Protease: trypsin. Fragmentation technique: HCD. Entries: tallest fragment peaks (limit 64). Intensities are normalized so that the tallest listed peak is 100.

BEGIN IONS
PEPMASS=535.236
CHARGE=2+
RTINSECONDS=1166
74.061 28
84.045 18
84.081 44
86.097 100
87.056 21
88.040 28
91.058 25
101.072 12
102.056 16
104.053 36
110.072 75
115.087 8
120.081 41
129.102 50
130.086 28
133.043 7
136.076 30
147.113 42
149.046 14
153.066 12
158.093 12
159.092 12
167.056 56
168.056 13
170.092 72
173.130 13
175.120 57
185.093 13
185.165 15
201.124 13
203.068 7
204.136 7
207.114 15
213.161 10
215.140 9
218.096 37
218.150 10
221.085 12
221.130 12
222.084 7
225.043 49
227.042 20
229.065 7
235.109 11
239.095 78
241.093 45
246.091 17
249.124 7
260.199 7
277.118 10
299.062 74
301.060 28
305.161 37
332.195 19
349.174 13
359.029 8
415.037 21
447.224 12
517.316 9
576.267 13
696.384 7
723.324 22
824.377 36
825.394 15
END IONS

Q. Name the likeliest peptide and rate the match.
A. {"NMTFEDNAK": "99%"}

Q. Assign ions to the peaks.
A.
- 147.113: y1
- 218.150: y2
- 332.195: y3
- 447.224: y4
- 576.267: y5
- 723.324: y6
- 824.377: y7
- 246.091: b2
- 129.102: y1-H2O
- 130.086: y1-NH3
- 201.124: y2-NH3
- 229.065: b2-NH3
- 87.056: a1
- 218.096: a2
- 74.061: T immonium
- 84.045: E-H2O immonium
- 84.081: K-NH3 immonium
- 88.040: D immonium
- 102.056: E immonium
- 104.053: M immonium
- 120.081: F immonium

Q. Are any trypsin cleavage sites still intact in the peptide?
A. Count: 0.

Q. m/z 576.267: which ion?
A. At m/z 576.267: y5, corresponding to the last 5 residues (EDNAK), charge 1+.

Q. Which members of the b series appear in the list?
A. b2.